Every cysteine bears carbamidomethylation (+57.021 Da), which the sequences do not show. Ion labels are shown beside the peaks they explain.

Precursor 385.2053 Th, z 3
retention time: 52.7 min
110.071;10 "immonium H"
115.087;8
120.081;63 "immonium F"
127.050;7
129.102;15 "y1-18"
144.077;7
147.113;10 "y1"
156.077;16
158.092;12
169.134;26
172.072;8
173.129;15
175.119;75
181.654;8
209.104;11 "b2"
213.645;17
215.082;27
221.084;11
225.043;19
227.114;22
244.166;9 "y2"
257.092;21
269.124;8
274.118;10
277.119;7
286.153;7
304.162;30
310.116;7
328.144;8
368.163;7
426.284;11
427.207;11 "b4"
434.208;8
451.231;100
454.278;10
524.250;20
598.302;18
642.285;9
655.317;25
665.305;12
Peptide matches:
  HAAFPIGDTPK	0.90
Modified residues: none
Calculated monoisotopic mass: 1152.5928 Da
Explained intensity: 18%
Cleavages seen: 4 of 10
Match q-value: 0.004
From protein: tRNA-specific 2-thiouridylase MnmA (mnmA, P9WJS5)
Position in protein: 159-169
Protein's organism: Mycobacterium tuberculosis
Precursor neutral mass: 1152.594 Da
Order taken from the database: H1-A2, A3-F4, P5-T9

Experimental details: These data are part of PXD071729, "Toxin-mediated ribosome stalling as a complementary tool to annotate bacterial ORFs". The origin of the sample is Mycobacterium tuberculosis H37Rv. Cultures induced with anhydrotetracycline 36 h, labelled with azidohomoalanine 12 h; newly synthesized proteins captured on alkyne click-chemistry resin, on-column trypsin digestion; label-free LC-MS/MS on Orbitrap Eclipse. Proteins were digested with trypsin. Mass spectrometer used: Orbitrap Eclipse.